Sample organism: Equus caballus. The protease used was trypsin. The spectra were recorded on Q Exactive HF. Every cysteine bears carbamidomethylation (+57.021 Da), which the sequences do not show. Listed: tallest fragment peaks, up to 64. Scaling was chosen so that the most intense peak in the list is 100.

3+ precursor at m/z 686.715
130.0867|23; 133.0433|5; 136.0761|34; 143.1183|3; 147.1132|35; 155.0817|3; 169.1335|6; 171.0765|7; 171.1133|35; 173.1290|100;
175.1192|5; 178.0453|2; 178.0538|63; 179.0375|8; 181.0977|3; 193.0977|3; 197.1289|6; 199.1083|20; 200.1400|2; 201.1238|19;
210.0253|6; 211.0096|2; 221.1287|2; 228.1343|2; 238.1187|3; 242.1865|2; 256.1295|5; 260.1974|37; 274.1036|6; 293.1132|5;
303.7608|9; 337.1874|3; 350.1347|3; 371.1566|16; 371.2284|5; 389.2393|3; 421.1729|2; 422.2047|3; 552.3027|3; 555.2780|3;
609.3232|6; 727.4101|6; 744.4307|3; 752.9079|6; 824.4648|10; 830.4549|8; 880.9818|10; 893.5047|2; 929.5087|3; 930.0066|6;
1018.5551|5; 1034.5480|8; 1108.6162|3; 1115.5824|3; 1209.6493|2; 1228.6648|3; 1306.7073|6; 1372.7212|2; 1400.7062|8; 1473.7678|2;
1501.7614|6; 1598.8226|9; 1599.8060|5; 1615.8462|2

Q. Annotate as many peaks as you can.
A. 130.0867 is y1-NH3, 136.0761 is immonium Y, 143.1183 is int VA-CO, 147.1132 is y1, 155.0817 is int PG, 169.1335 is int VP-CO, 171.1133 is int VA, 173.1290 is a2, 181.0977 is int PT-H2O, 197.1289 is int VP, 199.1083 is int PT, 201.1238 is b2, 228.1343 is int VAG, 238.1187 is int PTG-H2O, 242.1865 is y2-H2O, 256.1295 is int PTG, 260.1974 is y2, 274.1036 is int TGD, 293.1132 is int YE, 350.1347 is int GYE, 371.1566 is int PTGD, 371.2284 is y3-H2O, 389.2393 is y3, 421.1729 is int AGYE, 552.3027 is y4, 555.2780 is int PTGDLA, 609.3232 is y5, 744.4307 is y14++, 830.4549 is y16++, 880.9818 is y17++, 929.5087 is y18++, 930.0066 is y18++ M+1, 1034.5480 is y10

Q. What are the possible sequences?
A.
- TVPTGDLALRPGTVAGYEIK 0.99

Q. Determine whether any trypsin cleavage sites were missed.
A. None present.

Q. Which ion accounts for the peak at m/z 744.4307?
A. The peak at m/z 744.4307 is y14++: the last 14 residues (LALRPGTVAGYEIK), charge 2+.

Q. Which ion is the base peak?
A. Ion a2 is the peak at m/z 173.1290: the first 2 residues (TV), charge 1+, minus CO.